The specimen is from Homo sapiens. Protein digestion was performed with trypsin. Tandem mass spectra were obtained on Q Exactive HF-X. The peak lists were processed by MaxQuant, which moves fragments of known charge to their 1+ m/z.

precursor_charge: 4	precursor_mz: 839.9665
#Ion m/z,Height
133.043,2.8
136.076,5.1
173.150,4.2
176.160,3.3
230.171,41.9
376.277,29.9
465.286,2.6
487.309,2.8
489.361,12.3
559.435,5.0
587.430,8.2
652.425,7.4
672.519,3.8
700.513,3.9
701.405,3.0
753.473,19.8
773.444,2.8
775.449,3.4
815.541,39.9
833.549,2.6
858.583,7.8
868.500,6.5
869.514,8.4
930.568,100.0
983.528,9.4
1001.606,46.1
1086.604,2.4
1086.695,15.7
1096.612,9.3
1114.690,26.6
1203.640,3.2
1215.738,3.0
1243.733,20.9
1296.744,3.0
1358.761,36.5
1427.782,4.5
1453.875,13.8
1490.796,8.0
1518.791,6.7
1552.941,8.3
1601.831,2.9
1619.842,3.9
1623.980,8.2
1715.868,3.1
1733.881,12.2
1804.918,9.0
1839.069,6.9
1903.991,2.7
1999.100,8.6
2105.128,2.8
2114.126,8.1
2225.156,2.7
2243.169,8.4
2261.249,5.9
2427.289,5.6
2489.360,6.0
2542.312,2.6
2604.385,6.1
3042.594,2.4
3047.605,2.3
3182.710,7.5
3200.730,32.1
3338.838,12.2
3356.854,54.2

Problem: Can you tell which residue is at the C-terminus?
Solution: Residue: lysine (K).

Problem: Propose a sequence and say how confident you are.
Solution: [TMT6plex]-K[TMT6plex]LDDAIEDC[Carbamidomethyl]TNAVK[TMT6plex]LDDTYIK[TMT6plex] 99%

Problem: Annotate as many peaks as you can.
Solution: 133.04: imm C(cam) | 136.08: imm Y | 230.17: cleaved tag | 376.28: y1 | 489.36: y2 | 559.44: a1 | 587.43: b1 | 652.43: y3 | 672.52: a2 | 700.51: b2 | 701.41: internal-K[TMT6plex]LDD | 753.47: y4 | 815.54: b3 | 868.50: y5 | 869.51: y11^2 | 930.57: b4 | 983.53: y6 | 1001.61: b5 | 1086.70: a6 | 1096.61: y7 | 1114.69: b6 | 1215.74: a7 | 1243.73: b7 | 1358.76: b8 | 1453.88: y8 | 1490.80: a9 | 1518.79: b9 | 1552.94: y9 | 1601.83: b10-H2O | 1619.84: b10 | 1623.98: y10 | 1715.87: b11-H2O | 1733.88: b11 | 1804.92: b12 | 1839.07: y12 | 1903.99: b13 | 1999.10: y13 | 2114.13: y14 | 2225.16: y15-H2O | 2243.17: y15 | 2261.25: b14 | 2427.29: y17 | 2489.36: b16 | 2542.31: y18 | 2604.39: b17 | 3356.85: precursor